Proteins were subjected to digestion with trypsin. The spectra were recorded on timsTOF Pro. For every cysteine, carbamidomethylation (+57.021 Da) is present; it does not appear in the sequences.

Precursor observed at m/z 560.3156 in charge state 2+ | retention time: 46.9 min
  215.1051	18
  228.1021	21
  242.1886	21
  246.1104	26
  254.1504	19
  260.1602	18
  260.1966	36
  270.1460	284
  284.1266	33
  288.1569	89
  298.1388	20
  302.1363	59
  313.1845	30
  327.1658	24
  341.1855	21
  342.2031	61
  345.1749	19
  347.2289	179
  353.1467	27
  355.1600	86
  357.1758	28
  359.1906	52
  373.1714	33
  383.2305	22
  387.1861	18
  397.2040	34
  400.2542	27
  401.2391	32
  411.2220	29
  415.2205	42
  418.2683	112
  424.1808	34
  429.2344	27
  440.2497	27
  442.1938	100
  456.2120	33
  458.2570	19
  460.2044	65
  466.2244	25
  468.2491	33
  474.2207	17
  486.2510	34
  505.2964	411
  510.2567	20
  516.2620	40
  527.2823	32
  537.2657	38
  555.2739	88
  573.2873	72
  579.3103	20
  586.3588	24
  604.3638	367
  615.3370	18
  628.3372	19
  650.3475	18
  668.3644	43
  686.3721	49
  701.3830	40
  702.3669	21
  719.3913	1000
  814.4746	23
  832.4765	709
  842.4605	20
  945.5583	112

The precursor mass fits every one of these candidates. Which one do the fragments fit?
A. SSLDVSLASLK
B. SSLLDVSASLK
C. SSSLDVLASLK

The answer is SSLLDVSASLK, option B. Matched b and y ions stand at 7 for A, 13 for B and 5 for C.

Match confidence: near certain, 99%
Annotation:
m/z 719.3913: y7
m/z 832.4765: y8
m/z 505.2964: y5
m/z 604.3638: y6
m/z 270.1460: b3-H2O
m/z 347.2289: y3
m/z 418.2683: y4
m/z 945.5583: y9
m/z 288.1569: b3
m/z 342.2031: int. LLD
m/z 302.1363: int. DVS
m/z 359.1906: int. SASL
m/z 415.2205: int. LDVS
m/z 701.3830: y7-H2O
m/z 516.2620: b5
m/z 260.1966: y2
m/z 373.1714: int. DVSA
m/z 401.2391: b4
m/z 400.2542: y4-H2O
m/z 429.2344: int. SLLD
m/z 246.1104: int. SAS
m/z 586.3588: y6-H2O
m/z 814.4746: y8-H2O
m/z 383.2305: b4-H2O
m/z 702.3669: b7
m/z 345.1749: int. VSAS
m/z 615.3370: b6
m/z 260.1602: a3